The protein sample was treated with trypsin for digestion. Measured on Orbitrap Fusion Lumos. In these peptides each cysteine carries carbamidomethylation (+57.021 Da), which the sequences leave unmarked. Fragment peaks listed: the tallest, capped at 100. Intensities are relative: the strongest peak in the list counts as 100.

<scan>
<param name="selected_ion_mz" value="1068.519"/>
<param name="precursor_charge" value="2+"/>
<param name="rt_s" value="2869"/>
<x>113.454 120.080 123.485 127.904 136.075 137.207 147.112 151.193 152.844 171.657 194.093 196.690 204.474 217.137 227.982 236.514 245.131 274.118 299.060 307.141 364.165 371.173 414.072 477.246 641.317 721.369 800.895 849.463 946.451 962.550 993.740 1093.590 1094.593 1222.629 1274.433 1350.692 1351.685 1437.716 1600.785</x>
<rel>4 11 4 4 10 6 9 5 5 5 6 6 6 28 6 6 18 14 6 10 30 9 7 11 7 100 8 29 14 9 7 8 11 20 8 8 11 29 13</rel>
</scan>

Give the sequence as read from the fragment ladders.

At charge 2+, a precursor m/z of 1068.519 gives a neutral mass of 2135.023 Da.

The y ions, taken from the C-terminus, build up from water plus a proton (19.018):
y1 147.112: +128.094 = K
y2 307.141: +160.029 = C(+57.02)
y3 364.165: +57.024 = G
y4 477.246: +113.081 = L/I
y6 721.369: +244.123 = a gap that fits F + P, or L/I + M (order open)
y7 849.463: +128.094 = K
y8 962.550: +113.087 = L/I
y9 1093.590: +131.040 = M
y10 1222.629: +129.039 = E
y11 1350.692: +128.063 = Q
y12 1437.716: +87.024 = S
y13 1600.785: +163.069 = Y
MH+ exceeds the last y ion by 535.25, corresponding to a stretch of undetermined residues

Result: <535.25>YSQEMLK<244.123>LGCK, incomplete where a mass is shown. L is written for L/I.

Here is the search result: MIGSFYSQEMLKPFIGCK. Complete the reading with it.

The gap of 535.25 is MIGSF, calculated 535.246.
The gap of 244.123 is PF, calculated 244.121.
The peptide's calculated mass is 2135.025 Da.

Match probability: 0.99
Annotated peaks: 120.08: immonium F, 136.08: immonium Y, 147.11: y1, 217.14: a2, 245.13: b2, 307.14: y2, 364.17: y3, 371.17: b4-H2O, 477.25: y4, 721.37: y6, 800.90: y13 2+, 849.46: y7, 946.45: y16 2+, 962.55: y8, 1093.59: y9, 1094.59: y9 13C, 1222.63: y10, 1350.69: y11, 1351.69: y11 13C, 1437.72: y12, 1600.79: y13